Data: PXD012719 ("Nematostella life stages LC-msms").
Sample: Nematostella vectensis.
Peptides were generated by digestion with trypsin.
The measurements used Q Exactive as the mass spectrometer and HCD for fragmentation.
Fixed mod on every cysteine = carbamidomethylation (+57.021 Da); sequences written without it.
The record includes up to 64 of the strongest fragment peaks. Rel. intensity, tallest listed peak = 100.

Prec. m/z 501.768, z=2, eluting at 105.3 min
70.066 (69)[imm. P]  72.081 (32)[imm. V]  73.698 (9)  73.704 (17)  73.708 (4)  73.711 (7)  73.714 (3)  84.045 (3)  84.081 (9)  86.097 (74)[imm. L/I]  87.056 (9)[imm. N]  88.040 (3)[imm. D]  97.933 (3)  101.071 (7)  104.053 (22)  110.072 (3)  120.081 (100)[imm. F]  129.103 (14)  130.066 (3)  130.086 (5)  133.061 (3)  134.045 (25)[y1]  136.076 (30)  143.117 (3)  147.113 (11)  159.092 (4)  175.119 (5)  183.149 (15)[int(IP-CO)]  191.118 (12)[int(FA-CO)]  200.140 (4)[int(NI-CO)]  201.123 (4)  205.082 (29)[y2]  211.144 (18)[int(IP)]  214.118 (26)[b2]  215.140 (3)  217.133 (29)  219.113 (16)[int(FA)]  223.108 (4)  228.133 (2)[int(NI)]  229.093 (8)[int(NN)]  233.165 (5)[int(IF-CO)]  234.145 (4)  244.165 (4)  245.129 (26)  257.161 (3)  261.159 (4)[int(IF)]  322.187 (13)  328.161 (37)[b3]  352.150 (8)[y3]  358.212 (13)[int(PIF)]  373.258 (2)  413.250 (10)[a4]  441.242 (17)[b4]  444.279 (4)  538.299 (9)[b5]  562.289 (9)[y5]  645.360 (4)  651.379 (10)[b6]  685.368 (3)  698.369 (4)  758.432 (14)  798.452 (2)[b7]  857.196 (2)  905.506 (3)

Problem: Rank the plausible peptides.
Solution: VNNIPIFAD
Confidence in the match: 0.99

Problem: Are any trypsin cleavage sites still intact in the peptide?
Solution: No missed cleavages.

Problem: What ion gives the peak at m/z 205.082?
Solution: The annotation at m/z 205.082 is y2, which stands for the last 2 residues (AD), charge 1+.

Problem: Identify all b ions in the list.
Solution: b2, b3, b4, b5, b6 and b7.

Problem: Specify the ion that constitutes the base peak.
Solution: The ion imm. F accounts for m/z 120.081: the immonium ion of phenylalanine.